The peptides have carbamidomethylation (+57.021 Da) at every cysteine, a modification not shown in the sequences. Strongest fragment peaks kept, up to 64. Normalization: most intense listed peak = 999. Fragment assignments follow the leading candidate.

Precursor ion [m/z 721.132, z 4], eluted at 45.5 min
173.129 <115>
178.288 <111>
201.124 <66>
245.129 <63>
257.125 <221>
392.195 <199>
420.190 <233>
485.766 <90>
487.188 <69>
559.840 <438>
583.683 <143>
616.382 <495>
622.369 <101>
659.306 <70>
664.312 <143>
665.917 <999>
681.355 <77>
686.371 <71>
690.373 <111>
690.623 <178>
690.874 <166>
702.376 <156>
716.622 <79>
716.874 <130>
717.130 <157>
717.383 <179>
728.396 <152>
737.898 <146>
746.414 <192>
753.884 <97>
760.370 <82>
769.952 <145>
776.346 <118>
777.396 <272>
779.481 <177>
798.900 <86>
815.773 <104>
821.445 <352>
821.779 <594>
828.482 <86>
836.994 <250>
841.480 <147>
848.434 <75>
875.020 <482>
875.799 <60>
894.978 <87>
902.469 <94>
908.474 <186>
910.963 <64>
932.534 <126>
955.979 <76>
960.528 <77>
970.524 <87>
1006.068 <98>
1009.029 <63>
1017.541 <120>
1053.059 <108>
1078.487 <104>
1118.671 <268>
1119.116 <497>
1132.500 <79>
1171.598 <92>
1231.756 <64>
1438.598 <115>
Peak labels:
- 622.369: y5
- 1118.671: y10
- 559.840: y10++
- 1231.756: y11
- 616.382: y11++
- 665.917: y12++
- 779.481: y14++
- 836.994: y15++
- 1017.541: y18++
- 1053.059: y19++
- 702.376: y19+++
- 821.445: y22+++
- 875.799: y23+++
- 257.125: b3
- 420.190: b4
- 664.312: b6
- 777.396: b7
- 848.434: b8
- 1078.487: b10
- 1438.598: b13
- 828.482: y15-NH3++
- 1009.029: y18-NH3++
- 760.370: b7-NH3
- 392.195: a4
- 716.622: parent-H2O++++
- 716.874: parent-NH3++++
- 173.129: internal SL-CO
- 201.124: internal SL
- 245.129: internal PF
- 659.306: internal PFIADD
- 717.130: parent-NH3++++ isotope
- 717.383: parent-NH3++++ 2nd isotope
- 821.779: y22+++ isotope
Leading candidate: AANYPFIADDMDNLVLPASLKPLQHK, probability 99%
Elemental formula: C131H205N33O38S | Calculated mass: 2880.4844 Da | Share of listed intensity explained: 61% | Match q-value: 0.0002 | From protein: Phosphoenolpyruvate synthase regulatory protein (ppsR, P0A8A6) | Order taken from the database: A1-N3, P5-F6, P17-K21, P22-K26

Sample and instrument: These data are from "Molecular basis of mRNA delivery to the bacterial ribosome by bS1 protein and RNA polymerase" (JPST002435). Organism of origin: Escherichia coli. Sample conditions: fraction: peptide SEC fraction 6. Protease used: trypsin. Acquired on Orbitrap Fusion Lumos with HCD.